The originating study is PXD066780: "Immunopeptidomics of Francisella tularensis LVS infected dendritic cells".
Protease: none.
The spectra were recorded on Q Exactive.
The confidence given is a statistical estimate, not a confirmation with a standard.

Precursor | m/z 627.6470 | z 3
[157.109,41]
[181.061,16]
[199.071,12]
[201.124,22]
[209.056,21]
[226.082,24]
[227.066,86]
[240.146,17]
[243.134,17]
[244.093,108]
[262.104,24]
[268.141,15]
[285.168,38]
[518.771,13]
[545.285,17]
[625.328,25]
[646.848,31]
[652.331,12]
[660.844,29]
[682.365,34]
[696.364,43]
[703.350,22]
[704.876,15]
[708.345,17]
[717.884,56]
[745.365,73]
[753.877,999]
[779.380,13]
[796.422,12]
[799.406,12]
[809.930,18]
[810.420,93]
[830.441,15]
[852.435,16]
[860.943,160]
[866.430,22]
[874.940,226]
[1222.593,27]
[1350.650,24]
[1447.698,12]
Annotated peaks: 262.10 y2 +EN, 285.17 b2 +RQ, 545.29 b4 +PY, 708.35 b5 +Y, 779.38 b6 +A, 518.77 b8^2+ +TR, 625.33 b10^2+ +VN, 660.84 b11^2+ +A, 696.36 b12^2+ +A, 753.88 b13^2+ +D, 810.42 b14^2+ +I, 874.94 b15^2+ +E, 244.09 y2-H2O, 268.14 b2-NH3, 652.33 b11-NH3^2+, 745.37 b13-NH3^2+, 866.43 b15-NH3^2+, 243.13 internal IE
Leading candidate: RQPYYATRVNAADIEN
Match probability: 99%
Mods: none
Precursor mass error: +0.8 ppm
Share of listed intensity explained: 72%
Backbone bonds with an ion: 11 of 15
Species: Mus musculus
Observed mass: 1879.919 Da